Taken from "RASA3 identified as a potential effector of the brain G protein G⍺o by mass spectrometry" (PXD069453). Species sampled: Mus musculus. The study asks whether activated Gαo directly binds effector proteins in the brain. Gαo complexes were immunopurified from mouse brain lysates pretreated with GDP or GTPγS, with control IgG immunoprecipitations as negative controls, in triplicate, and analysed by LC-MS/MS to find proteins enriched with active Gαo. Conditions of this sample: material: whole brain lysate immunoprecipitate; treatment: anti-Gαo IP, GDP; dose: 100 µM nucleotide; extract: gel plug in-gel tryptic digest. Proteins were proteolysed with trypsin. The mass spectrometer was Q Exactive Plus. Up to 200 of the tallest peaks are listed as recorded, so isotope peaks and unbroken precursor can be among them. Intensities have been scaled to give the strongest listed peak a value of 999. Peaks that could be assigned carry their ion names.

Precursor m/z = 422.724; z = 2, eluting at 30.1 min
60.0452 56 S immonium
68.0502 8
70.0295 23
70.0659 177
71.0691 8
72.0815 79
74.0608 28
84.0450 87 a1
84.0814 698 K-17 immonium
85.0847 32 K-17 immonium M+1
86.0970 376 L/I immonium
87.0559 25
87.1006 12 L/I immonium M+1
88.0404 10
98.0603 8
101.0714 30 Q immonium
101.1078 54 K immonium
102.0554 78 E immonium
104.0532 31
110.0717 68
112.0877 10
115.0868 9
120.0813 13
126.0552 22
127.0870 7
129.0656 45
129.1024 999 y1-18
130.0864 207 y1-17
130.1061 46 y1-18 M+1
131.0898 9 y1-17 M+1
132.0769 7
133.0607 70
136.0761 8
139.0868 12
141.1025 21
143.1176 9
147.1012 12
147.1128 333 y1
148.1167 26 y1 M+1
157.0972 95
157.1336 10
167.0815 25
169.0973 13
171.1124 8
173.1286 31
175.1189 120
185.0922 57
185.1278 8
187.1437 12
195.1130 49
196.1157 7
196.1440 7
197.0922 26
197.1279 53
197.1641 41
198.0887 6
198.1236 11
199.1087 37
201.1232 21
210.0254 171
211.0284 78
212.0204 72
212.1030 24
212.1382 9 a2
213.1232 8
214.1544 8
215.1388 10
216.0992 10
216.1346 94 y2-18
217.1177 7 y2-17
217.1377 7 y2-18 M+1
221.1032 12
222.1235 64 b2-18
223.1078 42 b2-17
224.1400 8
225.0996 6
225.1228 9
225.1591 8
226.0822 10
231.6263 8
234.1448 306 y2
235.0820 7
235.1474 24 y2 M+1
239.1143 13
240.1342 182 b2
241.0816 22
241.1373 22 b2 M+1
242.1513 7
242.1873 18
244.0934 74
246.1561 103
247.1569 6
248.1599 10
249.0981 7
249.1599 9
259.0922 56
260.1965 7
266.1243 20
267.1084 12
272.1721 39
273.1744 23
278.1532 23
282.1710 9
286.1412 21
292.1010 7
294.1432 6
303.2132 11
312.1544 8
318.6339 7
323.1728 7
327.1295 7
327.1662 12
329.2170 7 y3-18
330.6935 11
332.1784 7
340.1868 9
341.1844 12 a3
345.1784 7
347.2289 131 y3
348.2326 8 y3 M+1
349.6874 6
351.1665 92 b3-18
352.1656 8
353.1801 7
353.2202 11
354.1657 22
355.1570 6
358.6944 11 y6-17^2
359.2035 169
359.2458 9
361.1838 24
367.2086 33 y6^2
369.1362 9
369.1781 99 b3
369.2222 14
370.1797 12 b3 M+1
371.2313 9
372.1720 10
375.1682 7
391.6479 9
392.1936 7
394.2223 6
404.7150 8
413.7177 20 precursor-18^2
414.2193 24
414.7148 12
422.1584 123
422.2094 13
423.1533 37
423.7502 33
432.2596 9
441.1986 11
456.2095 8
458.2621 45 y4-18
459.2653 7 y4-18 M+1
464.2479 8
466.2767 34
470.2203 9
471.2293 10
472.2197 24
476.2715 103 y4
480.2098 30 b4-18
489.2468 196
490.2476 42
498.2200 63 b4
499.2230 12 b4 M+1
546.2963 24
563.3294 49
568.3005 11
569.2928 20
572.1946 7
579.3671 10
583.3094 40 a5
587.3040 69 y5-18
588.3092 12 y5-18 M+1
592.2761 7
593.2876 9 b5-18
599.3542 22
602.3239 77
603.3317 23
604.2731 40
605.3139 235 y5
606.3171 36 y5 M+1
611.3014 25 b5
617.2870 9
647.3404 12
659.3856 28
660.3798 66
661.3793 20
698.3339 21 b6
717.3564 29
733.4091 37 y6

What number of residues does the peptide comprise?
Peptide length = 7 residues.

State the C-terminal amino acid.
Lysine (K)

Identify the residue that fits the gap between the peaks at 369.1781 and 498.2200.
A gap of 129.0419 fits glutamate (E), residue mass 129.0426.

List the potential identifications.
[Gln->pyro-Glu]-QKEELSK - near certain

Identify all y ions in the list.
y1, y2, y3, y4, y5 and y6.

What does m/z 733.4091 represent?
That peak, m/z 733.4091, is y6: the last 6 residues (KEELSK), charge 1+.